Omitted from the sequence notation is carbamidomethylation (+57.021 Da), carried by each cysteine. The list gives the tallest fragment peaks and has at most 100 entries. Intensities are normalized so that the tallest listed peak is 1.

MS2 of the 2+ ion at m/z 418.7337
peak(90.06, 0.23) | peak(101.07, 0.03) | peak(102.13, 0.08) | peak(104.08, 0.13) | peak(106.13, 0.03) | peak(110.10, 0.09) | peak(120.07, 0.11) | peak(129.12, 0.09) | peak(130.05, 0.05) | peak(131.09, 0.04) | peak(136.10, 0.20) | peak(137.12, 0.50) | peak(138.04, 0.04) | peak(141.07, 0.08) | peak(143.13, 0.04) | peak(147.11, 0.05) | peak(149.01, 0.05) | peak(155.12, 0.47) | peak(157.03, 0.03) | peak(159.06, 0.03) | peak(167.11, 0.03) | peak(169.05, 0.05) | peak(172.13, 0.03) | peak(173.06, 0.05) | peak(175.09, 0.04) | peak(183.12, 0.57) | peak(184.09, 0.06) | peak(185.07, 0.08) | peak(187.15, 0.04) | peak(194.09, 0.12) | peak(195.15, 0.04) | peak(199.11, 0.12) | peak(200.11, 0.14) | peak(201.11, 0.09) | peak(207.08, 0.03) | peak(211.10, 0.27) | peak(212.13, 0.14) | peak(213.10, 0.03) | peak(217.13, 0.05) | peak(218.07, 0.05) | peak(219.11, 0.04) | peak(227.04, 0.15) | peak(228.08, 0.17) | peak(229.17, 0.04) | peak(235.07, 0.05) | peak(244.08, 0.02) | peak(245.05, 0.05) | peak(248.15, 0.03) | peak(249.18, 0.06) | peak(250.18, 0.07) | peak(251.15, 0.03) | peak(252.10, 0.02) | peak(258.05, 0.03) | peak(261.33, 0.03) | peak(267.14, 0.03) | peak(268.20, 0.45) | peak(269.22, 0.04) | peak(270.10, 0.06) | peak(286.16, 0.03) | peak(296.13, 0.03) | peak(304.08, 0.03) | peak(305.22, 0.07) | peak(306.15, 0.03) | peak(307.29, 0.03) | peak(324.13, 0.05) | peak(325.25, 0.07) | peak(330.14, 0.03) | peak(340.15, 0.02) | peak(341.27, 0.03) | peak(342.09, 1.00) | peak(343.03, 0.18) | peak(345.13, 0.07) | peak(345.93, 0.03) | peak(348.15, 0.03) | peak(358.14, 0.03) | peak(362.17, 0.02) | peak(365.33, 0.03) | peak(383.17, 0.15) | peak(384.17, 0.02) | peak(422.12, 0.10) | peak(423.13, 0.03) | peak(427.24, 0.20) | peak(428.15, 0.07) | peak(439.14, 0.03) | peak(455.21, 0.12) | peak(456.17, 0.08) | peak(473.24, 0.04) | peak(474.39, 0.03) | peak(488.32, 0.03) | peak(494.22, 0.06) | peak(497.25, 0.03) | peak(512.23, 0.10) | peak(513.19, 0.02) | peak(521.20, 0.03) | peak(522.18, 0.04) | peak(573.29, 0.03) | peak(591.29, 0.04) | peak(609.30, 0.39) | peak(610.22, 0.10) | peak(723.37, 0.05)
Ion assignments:
- 137.12: y1-H2O
- 155.12: y1
- 200.11: a2
- 211.10: b2-NH3
- 228.08: b2
- 250.18: y2-H2O
- 268.20: y2
- 325.25: b3
- 383.17: y3
- 384.17: y3 M+1
- 494.22: y4-H2O
- 512.23: y4
- 513.19: y4 M+1
- 591.29: y5-H2O
- 609.30: y5
- 610.22: y5 M+1
- 723.37: y6
Leading candidate: LNPEDIK(+8), secure
Modified residues: a heavy SILAC label on K7 | Theoretical neutral mass: 835.4531 Da | Bonds covered: 6 of 6 | Measured neutral mass: 835.453 Da | Residues the ladder does not order: none

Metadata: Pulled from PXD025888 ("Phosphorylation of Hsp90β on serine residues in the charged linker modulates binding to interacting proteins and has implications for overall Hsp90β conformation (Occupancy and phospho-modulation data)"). Sample organism: Homo sapiens. MS instrument: Orbitrap Fusion. Fragment masses are of low resolution, good to about 0.5 m/z.